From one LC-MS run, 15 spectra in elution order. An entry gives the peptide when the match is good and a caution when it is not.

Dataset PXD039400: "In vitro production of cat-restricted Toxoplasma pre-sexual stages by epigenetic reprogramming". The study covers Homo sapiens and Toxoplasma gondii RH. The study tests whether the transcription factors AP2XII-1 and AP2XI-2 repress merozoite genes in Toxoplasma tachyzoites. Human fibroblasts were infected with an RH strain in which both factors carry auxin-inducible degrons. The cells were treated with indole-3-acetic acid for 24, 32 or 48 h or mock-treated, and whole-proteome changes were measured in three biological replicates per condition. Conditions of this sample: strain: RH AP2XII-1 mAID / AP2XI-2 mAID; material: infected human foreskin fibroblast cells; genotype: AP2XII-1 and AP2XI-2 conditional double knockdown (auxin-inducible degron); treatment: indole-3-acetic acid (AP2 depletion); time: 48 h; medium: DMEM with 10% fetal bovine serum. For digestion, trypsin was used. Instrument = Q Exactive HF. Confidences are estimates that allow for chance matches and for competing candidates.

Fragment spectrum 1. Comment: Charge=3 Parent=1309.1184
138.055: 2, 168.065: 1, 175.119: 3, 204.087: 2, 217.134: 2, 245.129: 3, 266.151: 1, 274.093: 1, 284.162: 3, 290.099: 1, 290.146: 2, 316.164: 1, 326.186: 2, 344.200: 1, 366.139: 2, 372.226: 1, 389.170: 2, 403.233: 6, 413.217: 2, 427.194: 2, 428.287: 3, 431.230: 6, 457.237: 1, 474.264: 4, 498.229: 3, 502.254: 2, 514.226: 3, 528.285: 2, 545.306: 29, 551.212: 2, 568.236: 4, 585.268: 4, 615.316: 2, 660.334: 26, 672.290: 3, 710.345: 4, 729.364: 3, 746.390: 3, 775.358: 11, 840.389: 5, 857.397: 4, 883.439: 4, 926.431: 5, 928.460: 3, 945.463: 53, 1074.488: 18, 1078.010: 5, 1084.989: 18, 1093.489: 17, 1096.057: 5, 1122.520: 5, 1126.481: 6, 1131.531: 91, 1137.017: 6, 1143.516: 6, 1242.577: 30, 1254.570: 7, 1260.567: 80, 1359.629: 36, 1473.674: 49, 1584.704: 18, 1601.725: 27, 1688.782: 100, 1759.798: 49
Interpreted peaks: nothing assigned
Top candidate: unassigned

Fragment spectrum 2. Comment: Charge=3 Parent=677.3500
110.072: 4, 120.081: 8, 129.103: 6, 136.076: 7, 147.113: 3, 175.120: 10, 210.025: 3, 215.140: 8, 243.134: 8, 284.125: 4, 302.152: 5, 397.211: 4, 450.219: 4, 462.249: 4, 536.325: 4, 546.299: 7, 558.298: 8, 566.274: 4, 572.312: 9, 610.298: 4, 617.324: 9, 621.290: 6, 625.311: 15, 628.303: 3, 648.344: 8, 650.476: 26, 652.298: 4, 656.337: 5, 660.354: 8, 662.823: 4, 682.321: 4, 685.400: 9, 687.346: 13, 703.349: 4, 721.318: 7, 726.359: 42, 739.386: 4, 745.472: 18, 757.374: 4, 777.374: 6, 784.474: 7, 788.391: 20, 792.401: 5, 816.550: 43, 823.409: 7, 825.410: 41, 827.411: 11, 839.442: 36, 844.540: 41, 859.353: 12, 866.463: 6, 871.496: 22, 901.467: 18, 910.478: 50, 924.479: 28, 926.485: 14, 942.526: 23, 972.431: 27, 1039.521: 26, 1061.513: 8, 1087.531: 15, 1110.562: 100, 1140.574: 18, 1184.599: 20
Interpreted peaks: nothing assigned
Top candidate: no peptide assigned
Seems to contain ions of: IEAEALTYTWR [z=2] - y1 175.120 | b2 243.134 | y3 462.249 | y4 625.311 | y5 726.359 | y6 839.442 | y7 910.478 | y8 1039.521 | y9 1110.562

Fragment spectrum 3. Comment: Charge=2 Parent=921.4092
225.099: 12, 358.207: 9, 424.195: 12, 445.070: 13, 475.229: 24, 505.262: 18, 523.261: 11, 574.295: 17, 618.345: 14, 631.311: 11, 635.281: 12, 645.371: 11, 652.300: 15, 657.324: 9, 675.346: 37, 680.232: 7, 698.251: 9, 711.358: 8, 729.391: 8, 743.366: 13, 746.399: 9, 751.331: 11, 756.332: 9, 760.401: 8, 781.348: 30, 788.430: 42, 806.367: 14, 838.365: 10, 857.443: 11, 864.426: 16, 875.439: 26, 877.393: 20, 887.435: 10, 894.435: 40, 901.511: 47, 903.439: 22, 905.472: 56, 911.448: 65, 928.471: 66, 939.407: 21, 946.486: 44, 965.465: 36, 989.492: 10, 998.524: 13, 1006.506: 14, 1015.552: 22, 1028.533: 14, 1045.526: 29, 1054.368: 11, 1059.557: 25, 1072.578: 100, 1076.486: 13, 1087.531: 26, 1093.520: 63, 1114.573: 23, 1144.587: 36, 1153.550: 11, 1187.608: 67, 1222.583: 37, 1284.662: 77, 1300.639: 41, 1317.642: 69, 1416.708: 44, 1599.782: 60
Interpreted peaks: y4 505.262 | y14²⁺ 756.332 | b7 652.300 | b8 +E 781.348 | b9 +G 838.365 | y17-NH3²⁺ 877.393
Top candidate: ASATHPSEGEADPSC(+57.02)GIR
Estimated confidence: uncertain, 50%
Likely also present: HSQAVEELAEQLEQTK [z=2] - b2 225.099 | b4 424.195 | b5 523.261 | y5 618.345 | b8 894.435 | y8 946.486 | b9 965.465

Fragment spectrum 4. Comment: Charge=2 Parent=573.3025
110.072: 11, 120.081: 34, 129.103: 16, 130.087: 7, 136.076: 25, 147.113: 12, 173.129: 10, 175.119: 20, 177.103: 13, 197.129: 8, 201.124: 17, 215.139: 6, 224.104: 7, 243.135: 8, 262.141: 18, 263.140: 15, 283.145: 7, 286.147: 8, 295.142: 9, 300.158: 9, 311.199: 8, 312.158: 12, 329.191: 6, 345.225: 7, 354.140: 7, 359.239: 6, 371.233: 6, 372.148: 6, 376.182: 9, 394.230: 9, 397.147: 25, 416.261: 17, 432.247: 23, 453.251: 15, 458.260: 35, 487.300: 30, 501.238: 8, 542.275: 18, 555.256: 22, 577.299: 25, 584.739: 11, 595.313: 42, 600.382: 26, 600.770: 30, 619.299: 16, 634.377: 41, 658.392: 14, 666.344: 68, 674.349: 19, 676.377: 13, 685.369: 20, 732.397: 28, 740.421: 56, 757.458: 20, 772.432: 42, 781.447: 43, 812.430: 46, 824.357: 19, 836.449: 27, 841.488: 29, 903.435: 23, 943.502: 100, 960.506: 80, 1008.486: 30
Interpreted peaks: nothing assigned
Top candidate: unknown

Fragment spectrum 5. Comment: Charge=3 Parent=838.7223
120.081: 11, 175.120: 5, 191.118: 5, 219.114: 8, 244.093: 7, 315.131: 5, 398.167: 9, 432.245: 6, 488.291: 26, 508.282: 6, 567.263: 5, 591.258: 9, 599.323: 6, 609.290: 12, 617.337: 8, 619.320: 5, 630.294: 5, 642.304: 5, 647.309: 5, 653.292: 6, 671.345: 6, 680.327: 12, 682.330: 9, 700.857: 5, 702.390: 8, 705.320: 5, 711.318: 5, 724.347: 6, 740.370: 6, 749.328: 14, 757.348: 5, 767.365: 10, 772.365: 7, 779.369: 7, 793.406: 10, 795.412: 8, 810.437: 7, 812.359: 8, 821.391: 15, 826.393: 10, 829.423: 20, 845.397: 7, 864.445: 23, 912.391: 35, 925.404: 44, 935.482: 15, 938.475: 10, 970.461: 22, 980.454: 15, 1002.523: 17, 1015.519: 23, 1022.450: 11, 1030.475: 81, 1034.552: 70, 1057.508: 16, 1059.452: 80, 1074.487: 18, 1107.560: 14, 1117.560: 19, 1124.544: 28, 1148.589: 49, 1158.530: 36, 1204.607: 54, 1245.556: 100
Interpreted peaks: nothing assigned
Top candidate: none found

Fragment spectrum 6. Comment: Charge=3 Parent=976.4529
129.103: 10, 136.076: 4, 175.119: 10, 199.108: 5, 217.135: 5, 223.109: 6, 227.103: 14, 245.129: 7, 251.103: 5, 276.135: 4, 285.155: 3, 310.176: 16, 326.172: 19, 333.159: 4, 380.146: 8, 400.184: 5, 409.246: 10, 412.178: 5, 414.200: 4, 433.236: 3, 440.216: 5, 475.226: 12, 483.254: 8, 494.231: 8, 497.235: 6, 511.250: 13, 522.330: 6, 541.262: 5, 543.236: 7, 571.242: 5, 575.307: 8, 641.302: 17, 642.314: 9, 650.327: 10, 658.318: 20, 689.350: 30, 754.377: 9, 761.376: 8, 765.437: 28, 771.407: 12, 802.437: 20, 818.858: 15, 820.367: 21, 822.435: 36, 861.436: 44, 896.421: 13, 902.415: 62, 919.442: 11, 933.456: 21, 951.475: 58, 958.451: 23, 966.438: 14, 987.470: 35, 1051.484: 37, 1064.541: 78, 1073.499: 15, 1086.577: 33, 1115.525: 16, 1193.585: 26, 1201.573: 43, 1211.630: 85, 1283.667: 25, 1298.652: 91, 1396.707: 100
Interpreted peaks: nothing assigned
Top candidate: no peptide assigned
Seems to contain ions of: KVPEVNAFIEGNEIVYK [z=2] - y2 310.176 | y3 409.246 | y4 522.330 | y7 822.435 | y8 951.475 | y10 1211.630 | y12 1396.707

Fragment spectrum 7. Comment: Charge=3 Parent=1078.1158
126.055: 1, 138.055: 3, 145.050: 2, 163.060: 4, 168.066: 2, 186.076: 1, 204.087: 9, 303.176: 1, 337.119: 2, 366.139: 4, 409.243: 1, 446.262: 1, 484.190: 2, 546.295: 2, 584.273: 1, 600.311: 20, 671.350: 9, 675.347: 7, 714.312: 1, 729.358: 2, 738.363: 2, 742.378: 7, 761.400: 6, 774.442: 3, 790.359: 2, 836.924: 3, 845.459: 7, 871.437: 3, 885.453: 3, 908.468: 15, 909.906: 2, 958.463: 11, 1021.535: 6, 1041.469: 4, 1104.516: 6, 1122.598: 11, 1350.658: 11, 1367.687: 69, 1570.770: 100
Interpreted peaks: nothing assigned
Top candidate: not identified

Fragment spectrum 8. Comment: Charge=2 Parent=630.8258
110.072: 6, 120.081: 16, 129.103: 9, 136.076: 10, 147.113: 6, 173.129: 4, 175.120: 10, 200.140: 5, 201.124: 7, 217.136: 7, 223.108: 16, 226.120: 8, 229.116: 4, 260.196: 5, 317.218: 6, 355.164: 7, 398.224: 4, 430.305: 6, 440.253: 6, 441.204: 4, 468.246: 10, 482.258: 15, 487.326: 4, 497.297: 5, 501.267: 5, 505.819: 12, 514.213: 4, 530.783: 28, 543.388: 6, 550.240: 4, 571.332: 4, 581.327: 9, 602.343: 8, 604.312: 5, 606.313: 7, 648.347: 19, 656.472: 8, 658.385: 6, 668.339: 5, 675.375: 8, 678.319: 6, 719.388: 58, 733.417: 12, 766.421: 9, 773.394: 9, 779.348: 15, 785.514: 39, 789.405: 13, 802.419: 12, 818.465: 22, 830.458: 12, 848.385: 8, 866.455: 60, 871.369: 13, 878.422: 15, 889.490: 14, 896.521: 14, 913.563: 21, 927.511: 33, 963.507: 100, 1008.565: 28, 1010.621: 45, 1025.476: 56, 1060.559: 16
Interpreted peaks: y1 +R 175.120 | y5 648.347 | y6 +A 719.388 | y7 +F 866.455 | y8 +P 963.507 | y8²⁺ 482.258 | y9 +P 1060.559 | y9²⁺ 530.783 | imm. F 120.081
Top candidate: AEPPFASLWSR
Estimated confidence: probable, 95%
Modifications: none
Chemical formula: C59H85N15O16
Monoisotopic mass: 1259.6299 Da
Protein's organism: Toxoplasma gondii
Likely also present: SYPQELLLGLK [z=2] - y1 147.113 | y2 260.196 | y3 317.218 | y4 430.305 | y5 543.388 | y6 656.472 | y7 785.514 | y9 1010.621

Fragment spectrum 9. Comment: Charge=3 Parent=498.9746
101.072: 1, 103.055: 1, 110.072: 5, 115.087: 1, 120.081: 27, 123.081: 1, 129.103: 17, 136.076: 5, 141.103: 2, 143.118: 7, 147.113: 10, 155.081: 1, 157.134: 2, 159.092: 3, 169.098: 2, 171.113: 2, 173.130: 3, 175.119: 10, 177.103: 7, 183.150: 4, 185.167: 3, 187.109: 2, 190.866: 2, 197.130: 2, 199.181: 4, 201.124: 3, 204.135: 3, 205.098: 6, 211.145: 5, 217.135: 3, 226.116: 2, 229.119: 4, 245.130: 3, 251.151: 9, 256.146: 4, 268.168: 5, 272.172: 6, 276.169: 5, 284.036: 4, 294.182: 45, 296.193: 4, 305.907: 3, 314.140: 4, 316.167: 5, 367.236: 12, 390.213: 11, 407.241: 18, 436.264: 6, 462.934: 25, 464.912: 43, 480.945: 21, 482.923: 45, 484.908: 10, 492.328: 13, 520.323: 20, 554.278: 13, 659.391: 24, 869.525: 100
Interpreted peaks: y1 +K 147.113 | y2 +G 204.135 | y3 +W 390.213 | y6 +GVI 659.391 | y8 +PL 869.525 | b2 +GL 171.113 | y1-H2O 129.103 | y2-NH3 187.109 | a2 143.118 | int(PLG) 268.168 | int(PLGV) 367.236 | imm. W 159.092
Top candidate: GLIDVKPLGVIWGK
Estimated confidence: favoured, 80%

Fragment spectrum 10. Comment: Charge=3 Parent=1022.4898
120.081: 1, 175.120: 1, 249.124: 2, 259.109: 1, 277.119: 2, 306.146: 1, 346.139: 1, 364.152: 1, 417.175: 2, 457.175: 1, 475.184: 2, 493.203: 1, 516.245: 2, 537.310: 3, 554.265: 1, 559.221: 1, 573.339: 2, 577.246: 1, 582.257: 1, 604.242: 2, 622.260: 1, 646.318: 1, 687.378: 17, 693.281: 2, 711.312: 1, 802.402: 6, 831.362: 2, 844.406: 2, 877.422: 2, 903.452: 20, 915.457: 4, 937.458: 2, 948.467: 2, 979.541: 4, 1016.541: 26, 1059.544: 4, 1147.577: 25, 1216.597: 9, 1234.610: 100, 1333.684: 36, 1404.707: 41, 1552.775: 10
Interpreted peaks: nothing assigned
Top candidate: unidentified
Seems to contain ions of: EFESFAVSMLTDNGEVLR [z=2] - y1 175.120 | b2 277.119 | y5 573.339 | y6 687.378 | y7 802.402 | y8 903.452 | y9 1016.541 | y10 1147.577 | y11 1234.610 | y12 1333.684 | y13 1404.707

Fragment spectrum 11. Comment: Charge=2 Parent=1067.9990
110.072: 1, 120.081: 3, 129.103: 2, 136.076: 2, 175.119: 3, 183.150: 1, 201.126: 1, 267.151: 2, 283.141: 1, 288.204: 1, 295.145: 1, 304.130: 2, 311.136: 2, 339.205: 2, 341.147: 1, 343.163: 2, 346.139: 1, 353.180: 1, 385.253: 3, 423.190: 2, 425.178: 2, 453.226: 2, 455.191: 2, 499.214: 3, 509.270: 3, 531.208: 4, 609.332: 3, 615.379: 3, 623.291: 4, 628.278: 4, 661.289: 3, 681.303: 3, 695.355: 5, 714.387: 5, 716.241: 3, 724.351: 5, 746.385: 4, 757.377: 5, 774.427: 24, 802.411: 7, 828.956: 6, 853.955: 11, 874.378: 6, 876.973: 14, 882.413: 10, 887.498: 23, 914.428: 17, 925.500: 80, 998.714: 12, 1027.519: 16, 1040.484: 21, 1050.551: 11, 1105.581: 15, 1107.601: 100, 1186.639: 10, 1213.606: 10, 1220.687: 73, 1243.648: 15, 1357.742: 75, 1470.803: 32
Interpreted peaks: nothing assigned
Top candidate: no reliable match

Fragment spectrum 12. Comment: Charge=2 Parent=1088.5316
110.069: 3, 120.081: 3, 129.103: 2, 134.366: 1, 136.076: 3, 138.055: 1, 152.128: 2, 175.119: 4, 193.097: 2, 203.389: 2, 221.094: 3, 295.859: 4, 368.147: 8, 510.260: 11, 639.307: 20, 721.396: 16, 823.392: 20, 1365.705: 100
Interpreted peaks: nothing assigned
Top candidate: unknown

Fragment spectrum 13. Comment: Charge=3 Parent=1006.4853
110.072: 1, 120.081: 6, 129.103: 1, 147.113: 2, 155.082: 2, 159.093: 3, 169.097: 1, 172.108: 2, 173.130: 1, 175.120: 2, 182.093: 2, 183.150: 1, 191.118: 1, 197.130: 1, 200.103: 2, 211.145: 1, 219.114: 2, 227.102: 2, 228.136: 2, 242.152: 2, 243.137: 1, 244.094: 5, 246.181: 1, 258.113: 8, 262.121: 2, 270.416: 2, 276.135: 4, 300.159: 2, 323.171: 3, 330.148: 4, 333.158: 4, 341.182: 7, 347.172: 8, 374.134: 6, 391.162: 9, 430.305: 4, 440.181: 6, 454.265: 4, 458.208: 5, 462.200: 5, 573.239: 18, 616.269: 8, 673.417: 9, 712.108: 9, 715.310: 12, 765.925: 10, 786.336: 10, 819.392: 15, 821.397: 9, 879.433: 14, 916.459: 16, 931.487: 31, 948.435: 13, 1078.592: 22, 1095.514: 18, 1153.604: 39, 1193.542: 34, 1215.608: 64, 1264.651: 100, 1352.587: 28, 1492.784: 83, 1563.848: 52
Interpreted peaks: y1 +K 147.113 | y2 +V 246.181 | y4 +AL 430.305 | y6 +KD 673.417 | y9 +FEE 1078.592 | y11 +DA 1264.651 | b2 +QA 200.103 | b3 +F 347.172 | y1-H2O 129.103 | b2-H2O 182.093 | b3-NH3 330.148 | b4-NH3 458.208 | b5-NH3 573.239 | b7-NH3 715.310 | b8-NH3 786.336 | b11-H2O 1193.542 | a2 172.108 | int(LDA) 300.159 | int(AFN) 333.158 | int(FQD) 391.162 | int(AFQD) 462.200 | imm. F 120.081 | imm. W 159.093
Top candidate: QAFQDAAAFNFWNELDAFEEKDALVK
Estimated confidence: probable, 90%
Modifications: none
Chemical formula: C139H197N33O43
Monoisotopic mass: 3016.4243 Da
Protein's organism: Toxoplasma gondii

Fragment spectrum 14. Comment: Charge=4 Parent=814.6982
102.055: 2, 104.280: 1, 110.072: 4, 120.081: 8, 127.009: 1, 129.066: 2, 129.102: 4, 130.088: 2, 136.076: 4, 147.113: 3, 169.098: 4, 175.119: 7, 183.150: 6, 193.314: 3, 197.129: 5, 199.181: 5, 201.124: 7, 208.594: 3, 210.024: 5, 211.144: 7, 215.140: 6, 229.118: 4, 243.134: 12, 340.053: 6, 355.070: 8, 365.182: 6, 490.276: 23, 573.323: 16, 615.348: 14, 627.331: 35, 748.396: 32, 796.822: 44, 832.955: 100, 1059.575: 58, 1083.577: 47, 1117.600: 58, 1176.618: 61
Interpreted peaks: y1 +R 175.119 | y4 +PFA 490.276 | y5 +H 627.331 | y9 1059.575 | y16²⁺ 832.955 | b2 +LE 243.134 | a2 215.140 | int(GA) 129.066 | int(AP) 169.098 | int(PL-CO) 183.150 | int(ID-CO) 201.124 | int(PL) 211.144 | int(ID) 229.118 | imm. E 102.055 | imm. H 110.072 | imm. F 120.081
Top candidate: LEAPLLIDINGAEEIGLLGAHGFATLHPFAR
Estimated confidence: uncertain, 60%

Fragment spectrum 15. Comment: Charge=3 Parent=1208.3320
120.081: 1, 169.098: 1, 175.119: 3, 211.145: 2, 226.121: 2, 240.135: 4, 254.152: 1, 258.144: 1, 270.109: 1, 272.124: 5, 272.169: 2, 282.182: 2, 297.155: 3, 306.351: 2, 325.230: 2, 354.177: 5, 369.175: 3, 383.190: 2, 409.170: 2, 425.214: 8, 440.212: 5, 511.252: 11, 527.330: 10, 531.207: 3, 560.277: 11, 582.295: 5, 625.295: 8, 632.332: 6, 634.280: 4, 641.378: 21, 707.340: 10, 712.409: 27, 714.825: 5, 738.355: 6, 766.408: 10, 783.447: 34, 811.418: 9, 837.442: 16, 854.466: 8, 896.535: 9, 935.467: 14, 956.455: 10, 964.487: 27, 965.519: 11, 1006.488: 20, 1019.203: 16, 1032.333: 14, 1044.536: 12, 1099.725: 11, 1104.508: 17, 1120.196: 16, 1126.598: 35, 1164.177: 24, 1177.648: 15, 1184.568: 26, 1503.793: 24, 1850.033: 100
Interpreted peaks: y1 +R 175.119 | y5 527.330 | y6 +N 641.378 | y7 +A 712.409 | y8 +A 783.447 | y9 +L 896.535 | y18 1850.033 | b3 +(+42.01)-SAA 272.124 | b4 +P 369.175 | b5 +A 440.212 | b6 +A 511.252 | b8 +GG 625.295 | y8-NH3 766.408 | int(GAP) 226.121 | int(AAP) 240.135 | int(PGD) 270.109 | int(PLA) 282.182 | int(PAAG) 297.155 | int(AANP) 354.177 | int(PGDL) 383.190 | int(PAAGGA) 425.214
Top candidate: (+42.01)-SAAPAAGGAPGDLQALAAQLPLASLLEETLAANPAAIR
Estimated confidence: probable, 90%
Modifications: acetylation on the N-terminus
Chemical formula: C159H264N44O52
Monoisotopic mass: 3621.9366 Da
Protein's organism: Toxoplasma gondii